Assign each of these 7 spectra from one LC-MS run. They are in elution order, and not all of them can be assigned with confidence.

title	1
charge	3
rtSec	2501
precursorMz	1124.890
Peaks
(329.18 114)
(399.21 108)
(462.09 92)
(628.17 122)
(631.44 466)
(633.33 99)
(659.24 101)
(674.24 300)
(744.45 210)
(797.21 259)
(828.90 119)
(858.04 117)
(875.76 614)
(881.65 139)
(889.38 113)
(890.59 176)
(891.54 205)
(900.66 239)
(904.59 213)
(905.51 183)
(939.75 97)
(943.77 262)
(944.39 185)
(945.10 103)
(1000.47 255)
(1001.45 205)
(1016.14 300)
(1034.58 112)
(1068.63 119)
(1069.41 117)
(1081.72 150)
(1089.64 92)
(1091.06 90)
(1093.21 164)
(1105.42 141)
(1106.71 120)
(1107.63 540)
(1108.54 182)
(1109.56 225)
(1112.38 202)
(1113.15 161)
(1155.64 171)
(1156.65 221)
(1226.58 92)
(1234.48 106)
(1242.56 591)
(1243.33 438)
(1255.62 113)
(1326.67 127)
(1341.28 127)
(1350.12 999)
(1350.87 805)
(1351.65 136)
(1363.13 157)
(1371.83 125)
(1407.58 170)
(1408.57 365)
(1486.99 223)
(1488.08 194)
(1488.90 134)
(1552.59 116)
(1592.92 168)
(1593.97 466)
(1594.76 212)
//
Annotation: 399.21 = b4, 628.17 = y11++, 631.44 = y5, 674.24 = b6, 744.45 = y6, 797.21 = y15++, 875.76 = y16++, 889.38 = b8, 900.66 = y24+++, 904.59 = y7, 939.75 = b16++, 944.39 = y17++, 1000.47 = y18++, 1109.56 = b20++, 1155.64 = y10, 1242.56 = y22++, 1350.12 = y24++, 1371.83 = b25++, 1592.92 = y15
Proposed sequence: VIDAC[Carbamidomethyl]N[Deamidated]SQPYSHIHR[Deamidated]PGIAVGGHC[Carbamidomethyl]IPVYPR
Match probability: 0.85
Could also be: VIDAC[Carbamidomethyl]NSQ[Deamidated]PYSHIHR[Deamidated]PGIAVGGHC[Carbamidomethyl]IPVYPR (0.05)
Modifications: carbamidomethylation on C5, deamidation on N6, citrullination on R15 and carbamidomethylation on C24 | Explained intensity: 39% | Observed mass: 3371.648 Da | Residues whose order the peaks leave open: V1-A4, C5-N6, S7-Q8, P9-H12, G17-A19, G21-H23, P26-R30

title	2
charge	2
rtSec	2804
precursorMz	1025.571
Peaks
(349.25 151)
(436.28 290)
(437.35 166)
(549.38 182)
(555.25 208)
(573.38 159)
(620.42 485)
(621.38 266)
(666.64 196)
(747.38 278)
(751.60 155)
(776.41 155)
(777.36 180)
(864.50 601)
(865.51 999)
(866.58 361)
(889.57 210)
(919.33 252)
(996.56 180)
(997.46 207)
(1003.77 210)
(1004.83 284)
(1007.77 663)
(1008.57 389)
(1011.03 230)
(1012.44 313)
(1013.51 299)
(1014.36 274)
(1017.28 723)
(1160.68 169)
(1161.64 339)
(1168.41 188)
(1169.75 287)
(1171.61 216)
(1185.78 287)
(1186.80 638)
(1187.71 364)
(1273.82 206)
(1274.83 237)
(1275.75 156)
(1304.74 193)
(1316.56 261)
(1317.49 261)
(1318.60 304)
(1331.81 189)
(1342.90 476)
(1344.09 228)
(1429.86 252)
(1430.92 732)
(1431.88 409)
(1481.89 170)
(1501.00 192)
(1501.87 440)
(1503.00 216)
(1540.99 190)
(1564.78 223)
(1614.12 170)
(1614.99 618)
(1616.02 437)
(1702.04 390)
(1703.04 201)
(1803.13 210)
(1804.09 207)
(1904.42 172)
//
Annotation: 349.25 = y3, 436.28 = y4, 549.38 = y5, 620.42 = y6, 666.64 = b13++, 751.60 = b15++, 776.41 = y8, 864.50 = b8, 889.57 = y9, 1161.64 = b11, 1169.75 = y12-NH3, 1186.80 = y12, 1187.71 = y12 isotope, 1274.83 = b12, 1275.75 = b12 isotope, 1331.81 = b13, 1342.90 = y13, 1344.09 = y13 isotope, 1430.92 = b14, 1431.88 = b14 isotope, 1501.87 = b15, 1503.00 = b15 isotope, 1540.99 = y15, 1614.99 = b16, 1616.02 = b16 isotope, 1702.04 = b17, 1703.04 = b17 isotope, 1803.13 = b18, 1804.09 = b18 isotope
Proposed sequence: SASYTVVRPAQ[Deamidated]LGVALSTTK
Match probability: 0.85
Could also be: -
Modifications: deamidation on Q11 | Explained intensity: 49% | Observed mass: 2049.127 Da | Residues whose order the peaks leave open: S1-T5, P9-Q11, T19-K20

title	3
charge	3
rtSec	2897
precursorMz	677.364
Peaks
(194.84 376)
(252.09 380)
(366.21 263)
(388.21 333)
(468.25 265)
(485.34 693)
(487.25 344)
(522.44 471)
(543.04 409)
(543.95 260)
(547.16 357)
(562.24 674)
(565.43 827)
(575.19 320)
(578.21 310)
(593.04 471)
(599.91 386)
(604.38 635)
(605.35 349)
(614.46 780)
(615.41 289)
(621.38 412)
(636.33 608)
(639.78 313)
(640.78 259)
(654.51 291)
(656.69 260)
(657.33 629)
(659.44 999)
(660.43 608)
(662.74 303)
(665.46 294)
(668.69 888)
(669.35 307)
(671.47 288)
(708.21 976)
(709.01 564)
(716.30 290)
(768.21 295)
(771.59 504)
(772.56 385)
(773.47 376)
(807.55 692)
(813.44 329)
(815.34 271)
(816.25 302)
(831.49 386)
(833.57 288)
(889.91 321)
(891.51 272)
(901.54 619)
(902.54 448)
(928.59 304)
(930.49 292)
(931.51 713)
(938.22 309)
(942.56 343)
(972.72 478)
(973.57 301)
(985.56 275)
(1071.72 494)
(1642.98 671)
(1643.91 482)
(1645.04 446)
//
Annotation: 194.84 = y3++, 388.21 = y3, 485.34 = y4-H2O, 487.25 = b8++, 565.43 = y10++, 659.44 = b5, 671.47 = parent-H2O+++, 807.55 = y14++, 831.49 = y7, 901.54 = b7, 902.54 = b7 isotope, 928.59 = b16++, 972.72 = b8, 973.57 = b8 isotope, 1071.72 = b9, 1642.98 = b14, 1643.91 = b14 isotope
Proposed sequence: RFLLELEAVQEQAN[Deamidated]GRR
Match probability: 0.85
Could also be: RFLLELEAVQ[Deamidated]EQANGRR (0.05)
Modifications: deamidation on N14 | Explained intensity: 31% | Observed mass: 2029.070 Da | Residues whose order the peaks leave open: R1-L3, L4-E5, L6-E7, E11-N14, G15-R16

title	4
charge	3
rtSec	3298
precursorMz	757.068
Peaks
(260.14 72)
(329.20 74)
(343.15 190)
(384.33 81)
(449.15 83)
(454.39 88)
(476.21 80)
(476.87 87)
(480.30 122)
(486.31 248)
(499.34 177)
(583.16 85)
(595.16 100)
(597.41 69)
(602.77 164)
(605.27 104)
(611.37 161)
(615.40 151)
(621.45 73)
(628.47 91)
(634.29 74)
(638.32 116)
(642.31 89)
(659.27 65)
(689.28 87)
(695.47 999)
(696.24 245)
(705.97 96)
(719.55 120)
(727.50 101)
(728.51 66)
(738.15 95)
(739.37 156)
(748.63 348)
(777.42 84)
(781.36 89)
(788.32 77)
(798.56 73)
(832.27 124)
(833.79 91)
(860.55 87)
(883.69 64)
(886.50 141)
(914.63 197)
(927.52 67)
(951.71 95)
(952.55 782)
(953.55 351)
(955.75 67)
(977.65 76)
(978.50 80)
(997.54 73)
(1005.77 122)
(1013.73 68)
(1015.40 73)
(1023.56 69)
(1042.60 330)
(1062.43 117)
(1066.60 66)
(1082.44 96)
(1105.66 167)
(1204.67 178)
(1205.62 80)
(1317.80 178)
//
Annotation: 260.14 = y2, 329.20 = b3, 476.87 = y8++, 486.31 = y4-H2O, 583.16 = y10++, 602.77 = b11++, 605.27 = y5 or b5, 634.29 = a6, 659.27 = b12++, 738.15 = y13-H2O++, 777.42 = b7, 860.55 = b8-H2O, 883.69 = b16++, 952.55 = y8, 953.55 = y8 isotope, 977.65 = b9, 1005.77 = b18++, 1062.43 = b19++, 1105.66 = b10, 1204.67 = b11, 1205.62 = b11 isotope, 1317.80 = b12
Proposed sequence: RGDYLGDTVQVIPHITN[Deamidated]EIK
Match probability: 0.80
Could also be: -
Observed mass: 2268.182 Da

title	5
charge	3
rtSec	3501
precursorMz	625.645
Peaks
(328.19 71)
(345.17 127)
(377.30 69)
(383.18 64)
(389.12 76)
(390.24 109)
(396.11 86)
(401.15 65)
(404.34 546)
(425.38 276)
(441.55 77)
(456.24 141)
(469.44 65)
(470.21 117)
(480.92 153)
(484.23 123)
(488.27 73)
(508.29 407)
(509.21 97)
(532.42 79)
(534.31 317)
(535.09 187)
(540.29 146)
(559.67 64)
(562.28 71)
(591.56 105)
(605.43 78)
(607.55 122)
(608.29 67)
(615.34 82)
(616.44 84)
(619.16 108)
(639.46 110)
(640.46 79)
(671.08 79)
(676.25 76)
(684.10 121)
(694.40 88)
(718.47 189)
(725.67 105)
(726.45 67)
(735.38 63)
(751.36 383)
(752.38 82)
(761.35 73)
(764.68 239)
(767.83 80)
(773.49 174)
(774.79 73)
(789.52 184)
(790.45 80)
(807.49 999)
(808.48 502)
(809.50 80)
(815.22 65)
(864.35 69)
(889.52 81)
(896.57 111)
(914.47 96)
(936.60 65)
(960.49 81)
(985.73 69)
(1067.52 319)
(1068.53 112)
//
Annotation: 328.19 = y3-NH3, 345.17 = y3, 480.92 = b9++, 508.29 = y4, 509.21 = y4 isotope, 562.28 = b10++, 607.55 = y5, 684.10 = b13++, 694.40 = y6, 751.36 = y7, 752.38 = y7 isotope, 889.52 = b8, 914.47 = y8, 960.49 = b9
Proposed sequence: KDMAMQAIAYGSVYVAR isolated at M+1
Match probability: 0.70
Could also be: KDMAMQ[Deamidated]AIAYGSVYVAR (0.15)
Observed mass: 1873.913 Da (M+1 peak)

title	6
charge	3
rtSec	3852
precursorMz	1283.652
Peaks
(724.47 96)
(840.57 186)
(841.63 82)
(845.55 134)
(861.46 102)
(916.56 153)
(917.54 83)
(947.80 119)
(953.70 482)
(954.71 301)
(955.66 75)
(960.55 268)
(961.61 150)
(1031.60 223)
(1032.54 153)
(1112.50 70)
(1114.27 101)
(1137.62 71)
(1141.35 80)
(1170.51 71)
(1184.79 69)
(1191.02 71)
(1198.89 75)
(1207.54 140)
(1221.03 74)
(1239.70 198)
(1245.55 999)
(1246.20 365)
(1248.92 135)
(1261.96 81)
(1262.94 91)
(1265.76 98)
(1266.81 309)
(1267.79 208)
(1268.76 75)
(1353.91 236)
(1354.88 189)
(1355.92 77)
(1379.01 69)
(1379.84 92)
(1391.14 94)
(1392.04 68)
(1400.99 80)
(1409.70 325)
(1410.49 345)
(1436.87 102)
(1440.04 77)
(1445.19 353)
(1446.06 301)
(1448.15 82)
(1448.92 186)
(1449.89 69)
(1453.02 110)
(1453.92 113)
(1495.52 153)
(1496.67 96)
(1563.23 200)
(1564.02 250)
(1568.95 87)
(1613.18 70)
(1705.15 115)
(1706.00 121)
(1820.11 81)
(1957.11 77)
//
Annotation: none made
Proposed sequence: no peptide assigned
Observed mass: 3847.934 Da

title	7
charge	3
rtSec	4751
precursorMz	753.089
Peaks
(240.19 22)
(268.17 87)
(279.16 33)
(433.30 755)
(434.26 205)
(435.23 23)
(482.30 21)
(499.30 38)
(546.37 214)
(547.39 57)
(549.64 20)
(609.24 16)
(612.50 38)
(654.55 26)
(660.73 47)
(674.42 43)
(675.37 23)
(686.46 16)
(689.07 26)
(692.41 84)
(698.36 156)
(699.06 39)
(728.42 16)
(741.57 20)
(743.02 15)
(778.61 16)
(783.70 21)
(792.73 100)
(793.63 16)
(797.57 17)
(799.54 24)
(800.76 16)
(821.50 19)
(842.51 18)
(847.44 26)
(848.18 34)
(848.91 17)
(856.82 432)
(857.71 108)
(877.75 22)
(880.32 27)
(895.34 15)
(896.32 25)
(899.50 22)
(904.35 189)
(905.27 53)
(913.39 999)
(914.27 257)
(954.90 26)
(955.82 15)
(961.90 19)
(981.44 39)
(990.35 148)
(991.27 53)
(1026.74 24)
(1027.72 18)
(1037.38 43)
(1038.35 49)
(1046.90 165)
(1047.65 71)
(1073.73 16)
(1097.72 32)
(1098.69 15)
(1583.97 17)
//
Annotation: 268.17 = b3-H2O, 279.16 = y2, 433.30 = y4, 434.26 = y4 isotope, 482.30 = b5-NH3, 499.30 = b5, 546.37 = y5, 547.39 = y5 isotope, 674.42 = y6, 675.37 = y6 isotope, 792.73 = b16++, 842.51 = b8, 856.82 = b17++, 880.32 = y17++, 904.35 = b18-H2O++ or b18-NH3++, 913.39 = b18++ or b9, 990.35 = b20++, 1026.74 = b10, 1027.72 = b10 isotope, 1046.90 = b21++, 1097.72 = b11, 1098.69 = b11 isotope, 1583.97 = b16
Proposed sequence: ALTNVITEALASGDKVQLPGLF
Match probability: 0.99
Could also be: -
Modifications: none | Explained intensity: 70% | Observed mass: 2256.245 Da | Residues whose order the peaks leave open: A1-V5, I6-E8, A9-L10, S12-V16, P19-G20

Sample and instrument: Taxonomy: Cutibacterium granulosum DSM 20700. The digesting enzyme was trypsin. Instrument: Orbitrap Fusion Lumos (fragmentation by CID). Fragment m/z values are accurate only to about 0.5.